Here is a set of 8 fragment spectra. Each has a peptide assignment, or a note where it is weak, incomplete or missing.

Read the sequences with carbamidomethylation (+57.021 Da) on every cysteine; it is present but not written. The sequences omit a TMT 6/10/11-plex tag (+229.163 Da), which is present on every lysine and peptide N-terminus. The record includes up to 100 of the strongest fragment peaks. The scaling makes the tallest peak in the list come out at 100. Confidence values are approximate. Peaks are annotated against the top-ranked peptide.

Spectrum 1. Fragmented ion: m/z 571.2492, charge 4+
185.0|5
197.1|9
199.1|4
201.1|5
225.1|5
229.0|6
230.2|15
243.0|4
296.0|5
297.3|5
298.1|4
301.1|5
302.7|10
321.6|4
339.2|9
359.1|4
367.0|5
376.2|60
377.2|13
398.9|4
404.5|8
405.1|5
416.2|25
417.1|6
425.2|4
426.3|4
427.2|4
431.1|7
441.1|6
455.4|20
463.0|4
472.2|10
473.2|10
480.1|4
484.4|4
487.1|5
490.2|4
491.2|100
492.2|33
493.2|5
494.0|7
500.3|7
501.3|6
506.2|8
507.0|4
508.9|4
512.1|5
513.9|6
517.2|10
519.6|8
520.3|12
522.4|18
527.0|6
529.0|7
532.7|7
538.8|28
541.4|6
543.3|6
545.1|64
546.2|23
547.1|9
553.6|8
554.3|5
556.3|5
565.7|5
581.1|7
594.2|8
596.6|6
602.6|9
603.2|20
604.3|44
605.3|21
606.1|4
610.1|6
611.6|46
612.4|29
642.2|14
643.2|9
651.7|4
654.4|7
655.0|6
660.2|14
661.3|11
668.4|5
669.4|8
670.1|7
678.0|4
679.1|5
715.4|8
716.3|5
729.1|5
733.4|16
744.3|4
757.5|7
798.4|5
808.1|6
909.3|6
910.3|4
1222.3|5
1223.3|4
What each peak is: 376.2 (y1), 491.2 (y2), 604.3 (y3), 302.7 (y3 2+), 733.4 (y4), 301.1 (b1), 416.2 (b2), 545.1 (b3), 642.2 (b4), 359.1 (y1-NH3), 715.4 (y4-H2O), 798.4 (b6-H3PO4), 517.2 (a3), 377.2 (y1 iso1), 417.1 (b2 iso1), 492.2 (y2 iso1), 546.2 (b3 iso1), 605.3 (y3 iso1)
Call: ADEPSS[+79.9663]EES[+79.9663]DLEIDK (45%); ADEPS[+79.9663]SEES[+79.9663]DLEIDK (30%); ADEPS[+79.9663]S[+79.9663]EESDLEIDK (25%)

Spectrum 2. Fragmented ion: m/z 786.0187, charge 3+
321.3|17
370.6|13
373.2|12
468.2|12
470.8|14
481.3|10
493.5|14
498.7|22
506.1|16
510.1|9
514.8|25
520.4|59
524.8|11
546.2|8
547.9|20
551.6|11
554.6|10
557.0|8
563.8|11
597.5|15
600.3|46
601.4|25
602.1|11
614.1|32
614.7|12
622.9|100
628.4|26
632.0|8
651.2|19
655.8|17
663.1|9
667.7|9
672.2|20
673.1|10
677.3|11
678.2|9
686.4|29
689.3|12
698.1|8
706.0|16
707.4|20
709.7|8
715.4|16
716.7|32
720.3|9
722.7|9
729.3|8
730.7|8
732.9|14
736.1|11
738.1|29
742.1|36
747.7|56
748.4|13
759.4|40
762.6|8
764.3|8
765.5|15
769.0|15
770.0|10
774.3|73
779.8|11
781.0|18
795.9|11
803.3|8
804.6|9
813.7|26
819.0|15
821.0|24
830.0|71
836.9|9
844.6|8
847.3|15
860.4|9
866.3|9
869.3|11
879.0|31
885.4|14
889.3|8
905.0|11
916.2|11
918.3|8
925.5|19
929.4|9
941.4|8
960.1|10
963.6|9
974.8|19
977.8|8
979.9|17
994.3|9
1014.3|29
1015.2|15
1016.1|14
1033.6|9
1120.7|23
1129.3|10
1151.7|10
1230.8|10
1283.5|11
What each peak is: 885.4 (y7), 1014.3 (y8), 781.0 (y13 2+), 520.4 (b6 2+), 563.8 (b7 2+), 614.1 (b8 2+), 918.3 (b13 2+), 974.8 (b14 2+), 720.3 (y6-H2O), 321.3 (b3-H3PO4 2+), 514.8 (b7-H3PO4 2+), 622.9 (b9-H3PO4 2+), 804.6 (b12-H3PO4 2+), 925.5 (b14-H3PO4 2+), 1015.2 (y8 iso1)
Call: RWS[+79.9663]GNESTDEFSELSFR (80%); RWSGNES[+79.9663]TDEFSELSFR (15%)

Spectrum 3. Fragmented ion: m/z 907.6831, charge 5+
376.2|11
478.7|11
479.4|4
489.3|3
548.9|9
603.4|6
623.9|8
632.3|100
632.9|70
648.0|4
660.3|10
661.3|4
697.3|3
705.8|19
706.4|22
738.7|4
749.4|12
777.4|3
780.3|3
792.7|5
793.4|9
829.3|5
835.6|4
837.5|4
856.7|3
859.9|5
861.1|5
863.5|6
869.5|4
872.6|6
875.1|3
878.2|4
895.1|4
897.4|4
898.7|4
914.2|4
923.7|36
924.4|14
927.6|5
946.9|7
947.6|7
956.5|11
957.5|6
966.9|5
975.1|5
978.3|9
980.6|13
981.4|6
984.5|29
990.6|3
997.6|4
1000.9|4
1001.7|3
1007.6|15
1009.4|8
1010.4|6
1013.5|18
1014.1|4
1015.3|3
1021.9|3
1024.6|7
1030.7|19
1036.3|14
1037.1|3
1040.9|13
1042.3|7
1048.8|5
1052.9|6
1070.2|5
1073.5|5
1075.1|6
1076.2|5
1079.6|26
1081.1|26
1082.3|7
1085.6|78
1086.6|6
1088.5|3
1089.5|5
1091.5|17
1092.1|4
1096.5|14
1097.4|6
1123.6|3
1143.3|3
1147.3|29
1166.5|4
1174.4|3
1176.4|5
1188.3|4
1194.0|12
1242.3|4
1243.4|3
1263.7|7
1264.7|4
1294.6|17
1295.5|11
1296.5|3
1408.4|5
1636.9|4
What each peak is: 376.2 (y1), 489.3 (y2), 603.4 (y3), 660.3 (y4), 956.5 (y8), 478.7 (y8 2+), 1166.5 (y10), 1263.7 (y11), 632.3 (y11 2+), 705.8 (y12 2+), 749.4 (y13 2+), 793.4 (y14 2+), 1081.1 (y27 3+), 780.3 (b5), 1009.4 (b7), 1096.5 (b8), 548.9 (b8 2+), 1294.6 (b10), 923.7 (b13 2+), 863.5 (b6-H2O), 1147.3 (b18-H3PO4 2+ or y29 3+), 661.3 (y4 iso1), 957.5 (y8 iso1), 1010.4 (b7 iso1), 1097.4 (b8 iso1), 1264.7 (y11 iso1), 1295.5 (b10 iso1)
Call: FTSSQTQSPTPPKPPS[+79.9663]PSFELGLSSFPPLPGAAGNLK (65%); FTSSQTQSPTPPKPPSPS[+79.9663]FELGLSSFPPLPGAAGNLK (15%); FTSSQTQSPTPPKPPSPSFELGLS[+79.9663]SFPPLPGAAGNLK (10%)

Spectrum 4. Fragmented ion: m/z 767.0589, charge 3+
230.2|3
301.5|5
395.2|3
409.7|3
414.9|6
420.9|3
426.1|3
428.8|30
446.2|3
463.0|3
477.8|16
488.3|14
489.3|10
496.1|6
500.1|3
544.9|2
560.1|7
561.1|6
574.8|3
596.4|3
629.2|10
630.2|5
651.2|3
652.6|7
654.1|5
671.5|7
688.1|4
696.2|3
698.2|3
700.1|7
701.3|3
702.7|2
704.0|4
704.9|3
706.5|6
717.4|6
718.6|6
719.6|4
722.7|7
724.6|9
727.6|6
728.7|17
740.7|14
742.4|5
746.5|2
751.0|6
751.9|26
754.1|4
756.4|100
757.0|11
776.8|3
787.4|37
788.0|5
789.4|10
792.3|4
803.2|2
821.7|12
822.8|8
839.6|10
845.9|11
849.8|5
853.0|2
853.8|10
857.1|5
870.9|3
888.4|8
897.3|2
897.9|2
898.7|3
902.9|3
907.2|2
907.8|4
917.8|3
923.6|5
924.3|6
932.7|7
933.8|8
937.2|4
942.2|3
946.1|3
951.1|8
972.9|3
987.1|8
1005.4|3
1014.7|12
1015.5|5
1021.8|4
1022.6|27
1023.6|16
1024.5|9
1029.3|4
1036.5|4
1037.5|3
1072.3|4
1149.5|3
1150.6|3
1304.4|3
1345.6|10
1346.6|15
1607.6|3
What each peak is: 696.2 (y6), 1036.5 (y9), 1345.6 (y12), 751.9 (y13 2+), 787.4 (y14 2+), 560.1 (b4), 946.1 (b16 2+), 821.7 (y15-H3PO4 2+), 951.1 (y18-H3PO4 2+), 629.2 (b5-H3PO4), 428.8 (b7-H3PO4 2+), 704.0 (b12-H3PO4 2+), 789.4 (b14-H3PO4 2+), 853.8 (b15-H3PO4 2+), 897.3 (b16-H3PO4 2+), 932.7 (b17-H3PO4 2+), 630.2 (b5-H3PO4 iso1)
Call: ASGDS[+79.9663]ARPVLLQVAESAYR (98%)
Molecular formula: C93[13C]4H161N27[15N]O34P; Precursor error: -1.0 ppm; Bonds covered: 7 of 18

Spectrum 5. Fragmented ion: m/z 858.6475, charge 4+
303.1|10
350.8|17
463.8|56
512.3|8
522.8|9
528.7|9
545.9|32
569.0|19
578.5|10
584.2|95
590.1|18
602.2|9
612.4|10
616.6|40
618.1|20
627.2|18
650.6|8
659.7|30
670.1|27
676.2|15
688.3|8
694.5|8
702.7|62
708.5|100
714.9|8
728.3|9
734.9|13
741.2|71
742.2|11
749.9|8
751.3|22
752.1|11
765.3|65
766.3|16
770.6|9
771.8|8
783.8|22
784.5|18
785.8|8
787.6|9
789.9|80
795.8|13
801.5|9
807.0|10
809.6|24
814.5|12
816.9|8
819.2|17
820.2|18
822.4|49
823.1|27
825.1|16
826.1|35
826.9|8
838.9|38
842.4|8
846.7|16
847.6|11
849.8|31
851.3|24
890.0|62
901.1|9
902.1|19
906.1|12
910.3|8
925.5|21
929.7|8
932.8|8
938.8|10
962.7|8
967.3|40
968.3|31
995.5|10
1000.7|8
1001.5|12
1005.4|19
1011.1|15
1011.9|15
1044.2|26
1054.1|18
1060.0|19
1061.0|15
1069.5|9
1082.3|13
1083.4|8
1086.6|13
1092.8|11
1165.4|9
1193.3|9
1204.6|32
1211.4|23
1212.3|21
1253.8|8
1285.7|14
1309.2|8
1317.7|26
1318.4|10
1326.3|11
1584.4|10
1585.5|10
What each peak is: 303.1 (y2), 618.1 (y5), 765.3 (y6), 967.3 (y8), 1082.3 (y9), 1211.4 (y10), 1326.3 (y11), 728.3 (y12 2+), 1584.4 (y13), 1011.9 (y16 2+), 1253.8 (y20 2+), 1318.4 (y21 2+), 350.8 (b2 2+), 463.8 (b4 2+), 512.3 (b5 2+), 569.0 (b6 2+), 612.4 (b7 2+), 702.7 (b13 3+), 741.2 (b14 3+), 822.4 (b16 3+), 890.0 (b18 3+), 1000.7 (b21 3+), 962.7 (y16-H3PO4 2+), 708.5 (b14-H3PO4 3+), 789.9 (b16-H3PO4 3+), 1204.6 (y20-H3PO4 2+ or y19 2+), 766.3 (y6 iso1), 968.3 (y8 iso1), 1083.4 (y9 iso1), 1212.3 (y10 iso1), 1585.5 (y13 iso1)
Call: KLPEPLSWRS[+79.9663]DEEDEDSDFGEEQR (90%); KLPEPLS[+79.9663]WRSDEEDEDSDFGEEQR (5%)
Molecular formula: C138[13C]8H222N35[15N]2O56P; Precursor error: +0.0 ppm; Bonds covered: 17 of 23

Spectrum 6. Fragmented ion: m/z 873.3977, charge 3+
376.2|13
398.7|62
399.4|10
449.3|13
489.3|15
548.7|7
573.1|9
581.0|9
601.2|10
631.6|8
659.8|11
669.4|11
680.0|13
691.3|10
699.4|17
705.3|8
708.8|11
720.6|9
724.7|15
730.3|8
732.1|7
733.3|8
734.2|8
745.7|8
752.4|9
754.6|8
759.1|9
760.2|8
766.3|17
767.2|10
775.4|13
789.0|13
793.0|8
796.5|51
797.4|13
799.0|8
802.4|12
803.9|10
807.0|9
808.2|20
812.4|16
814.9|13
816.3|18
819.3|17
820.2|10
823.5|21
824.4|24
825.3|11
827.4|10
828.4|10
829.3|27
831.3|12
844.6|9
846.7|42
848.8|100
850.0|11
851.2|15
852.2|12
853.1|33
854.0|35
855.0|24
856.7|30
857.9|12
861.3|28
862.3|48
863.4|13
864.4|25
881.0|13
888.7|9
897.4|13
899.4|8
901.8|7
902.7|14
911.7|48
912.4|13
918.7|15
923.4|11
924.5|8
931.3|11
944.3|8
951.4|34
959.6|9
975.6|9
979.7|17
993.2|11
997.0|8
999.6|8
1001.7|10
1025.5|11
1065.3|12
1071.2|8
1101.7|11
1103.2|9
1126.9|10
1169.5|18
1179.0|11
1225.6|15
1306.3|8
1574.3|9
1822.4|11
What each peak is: nothing assigned
Call: unassigned

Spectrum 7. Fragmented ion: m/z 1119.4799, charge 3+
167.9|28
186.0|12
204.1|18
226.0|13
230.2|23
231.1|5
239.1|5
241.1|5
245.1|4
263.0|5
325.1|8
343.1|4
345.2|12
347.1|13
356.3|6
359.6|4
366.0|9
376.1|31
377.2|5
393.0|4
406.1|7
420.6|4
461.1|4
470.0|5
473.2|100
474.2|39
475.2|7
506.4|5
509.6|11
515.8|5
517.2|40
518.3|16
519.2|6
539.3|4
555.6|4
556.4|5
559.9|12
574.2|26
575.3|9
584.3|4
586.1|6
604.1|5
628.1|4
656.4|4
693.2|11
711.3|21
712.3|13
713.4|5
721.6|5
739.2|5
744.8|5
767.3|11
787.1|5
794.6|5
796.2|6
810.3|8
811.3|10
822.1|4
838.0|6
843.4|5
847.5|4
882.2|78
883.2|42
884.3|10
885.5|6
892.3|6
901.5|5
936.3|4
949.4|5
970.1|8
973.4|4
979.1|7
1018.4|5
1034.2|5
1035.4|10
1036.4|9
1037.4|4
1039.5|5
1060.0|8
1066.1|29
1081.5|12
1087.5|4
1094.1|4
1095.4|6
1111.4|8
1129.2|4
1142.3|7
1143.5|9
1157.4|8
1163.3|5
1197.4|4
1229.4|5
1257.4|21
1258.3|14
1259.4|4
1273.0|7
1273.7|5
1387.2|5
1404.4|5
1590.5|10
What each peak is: 376.1 (y1), 473.2 (y2), 574.2 (y3), 711.3 (y4), 810.3 (y5), 1035.4 (y7), 656.4 (y9 2+), 345.2 (b1), 517.2 (b3), 604.1 (b4), 767.3 (b5), 882.2 (b6), 1142.3 (b8), 1257.4 (b9), 377.2 (y1 iso1), 474.2 (y2 iso1), 518.3 (b3 iso1), 575.3 (y3 iso1), 712.3 (y4 iso1), 883.2 (b6 iso1), 1258.3 (b9 iso1)
Call: DGDSYDPYDFS[+79.9663]DTEEEM[+15.9949]PQVHTPK (65%); DGDSYDPYDFSDT[+79.9663]EEEM[+15.9949]PQVHTPK (35%)

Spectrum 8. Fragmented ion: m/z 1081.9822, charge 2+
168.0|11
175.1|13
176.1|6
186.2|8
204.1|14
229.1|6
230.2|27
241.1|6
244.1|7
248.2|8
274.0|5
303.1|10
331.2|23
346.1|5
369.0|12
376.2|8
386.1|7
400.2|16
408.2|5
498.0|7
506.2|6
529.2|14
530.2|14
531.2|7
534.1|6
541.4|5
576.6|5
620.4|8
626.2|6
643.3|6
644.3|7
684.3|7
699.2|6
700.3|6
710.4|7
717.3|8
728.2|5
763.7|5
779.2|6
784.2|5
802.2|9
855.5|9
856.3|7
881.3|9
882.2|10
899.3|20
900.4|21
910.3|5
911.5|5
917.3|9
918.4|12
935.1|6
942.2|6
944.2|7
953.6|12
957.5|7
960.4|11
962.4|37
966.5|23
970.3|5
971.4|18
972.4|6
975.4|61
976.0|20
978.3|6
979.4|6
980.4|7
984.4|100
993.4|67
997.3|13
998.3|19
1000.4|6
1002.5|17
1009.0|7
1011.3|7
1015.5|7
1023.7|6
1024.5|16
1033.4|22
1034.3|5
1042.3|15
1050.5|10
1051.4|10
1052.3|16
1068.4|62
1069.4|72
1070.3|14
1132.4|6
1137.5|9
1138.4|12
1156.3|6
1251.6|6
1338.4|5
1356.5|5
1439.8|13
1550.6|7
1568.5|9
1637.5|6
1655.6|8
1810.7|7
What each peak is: 175.1 (y1), 386.1 (y3), 530.2 (y5), 643.3 (y6), 971.4 (y10), 1068.4 (y11), 917.3 (y17 2+), 331.2 (b1), 498.0 (b2), 728.2 (b4), 369.0 (y3-NH3), 1050.5 (y11-H2O), 1137.5 (y12-H3PO4), 400.2 (b2-H3PO4), 529.2 (b3-H3PO4), 710.4 (b4-H2O), 717.3 (b5-H3PO4), 910.3 (b6-H2O), 997.3 (b7-H3PO4), 303.1 (a1), 700.3 (a4), 900.4 (a6), 1033.4 (parent-H3PO4 2+), 972.4 (y10 iso1)
Call: TS[+79.9663]ETSIS[+79.9663]PPGSSIGSPNR (65%); TS[+79.9663]ETS[+79.9663]ISPPGSSIGSPNR (10%); TS[+79.9663]ETSISPPGSS[+79.9663]IGSPNR (10%)

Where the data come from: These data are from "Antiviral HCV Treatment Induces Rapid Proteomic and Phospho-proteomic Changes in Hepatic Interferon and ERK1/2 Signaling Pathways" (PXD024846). The sample was taken from Homo sapiens. These spectra were measured on Orbitrap Fusion. The fragment scans are low resolution (about ±0.5 m/z).